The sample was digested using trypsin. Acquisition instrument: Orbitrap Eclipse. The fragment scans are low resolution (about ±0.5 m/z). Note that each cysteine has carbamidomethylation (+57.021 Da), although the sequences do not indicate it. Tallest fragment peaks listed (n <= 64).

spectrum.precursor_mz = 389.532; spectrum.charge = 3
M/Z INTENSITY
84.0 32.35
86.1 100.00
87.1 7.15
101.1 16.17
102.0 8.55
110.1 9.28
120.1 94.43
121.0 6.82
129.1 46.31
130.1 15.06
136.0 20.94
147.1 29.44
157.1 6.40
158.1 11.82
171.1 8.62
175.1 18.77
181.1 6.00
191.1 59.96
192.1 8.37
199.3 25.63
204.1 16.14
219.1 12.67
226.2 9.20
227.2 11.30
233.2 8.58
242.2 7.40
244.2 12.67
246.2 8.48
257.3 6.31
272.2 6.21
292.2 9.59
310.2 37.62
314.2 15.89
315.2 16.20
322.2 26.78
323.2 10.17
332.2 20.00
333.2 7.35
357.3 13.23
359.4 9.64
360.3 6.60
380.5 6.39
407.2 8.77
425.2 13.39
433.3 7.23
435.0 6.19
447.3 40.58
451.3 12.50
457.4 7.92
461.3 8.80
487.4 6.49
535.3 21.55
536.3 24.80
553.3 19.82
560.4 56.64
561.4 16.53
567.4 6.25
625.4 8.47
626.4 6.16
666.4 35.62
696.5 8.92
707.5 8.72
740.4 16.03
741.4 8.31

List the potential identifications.
1) NALKDSSEFR	99%

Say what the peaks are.
175.1 = y1 | 322.2 = y2 | 451.3 = y3 | 226.2 = y3^2+ | 625.4 = y5 | 740.4 = y6 | 435.0 = y7^2+ | 315.2 = b6^2+ | 157.1 = y1-18 | 433.3 = y3-18 | 158.1 = a2 or y1-17 | 86.1 = immonium L/I | 120.1 = immonium F | 741.4 = y6 isotope

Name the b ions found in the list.
b6.

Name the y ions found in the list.
y1, y2, y3, y5, y6 and y7.

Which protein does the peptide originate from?
ATP synthase F1, delta subunit protein (TGME49_284540, A0A125YKG0), residues 105 to 114.

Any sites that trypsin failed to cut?
The count is 1, after K4.